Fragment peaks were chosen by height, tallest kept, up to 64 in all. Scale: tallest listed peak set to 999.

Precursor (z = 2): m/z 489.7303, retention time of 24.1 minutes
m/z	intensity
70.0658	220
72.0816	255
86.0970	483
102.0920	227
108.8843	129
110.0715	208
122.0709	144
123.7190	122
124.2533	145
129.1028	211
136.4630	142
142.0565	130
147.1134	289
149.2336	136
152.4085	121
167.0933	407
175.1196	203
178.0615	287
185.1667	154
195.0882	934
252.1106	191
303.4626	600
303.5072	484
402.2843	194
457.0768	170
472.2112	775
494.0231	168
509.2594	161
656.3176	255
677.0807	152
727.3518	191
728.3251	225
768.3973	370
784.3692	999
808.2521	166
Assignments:
- 110.0715: imm. H
- 167.0933: a2
- 175.1196: y1
- 195.0882: b2
- 252.1106: b3
- 656.3176: y5
- 727.3518: y6
- 784.3692: y7
Putative IDs: {"GHGAFYNGR": "near certain, 98%"}
Modifications: none
Monoisotopic mass: 977.4468 Da
Mass error: -0.7 ppm
Intensity explained: 34%
Source protein: Inositol-1-monophosphatase (Dmel\CG9391, Q7KTW5)
Residues: 139-147
Precursor neutral mass: 977.446 Da

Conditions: Sample from Drosophila melanogaster. The sample: material: cultured cells; medium: Schneider's Drosophila medium; time: 48 h. Proteins were digested with trypsin. Instrument: Q Exactive HF; fragmentation: HCD.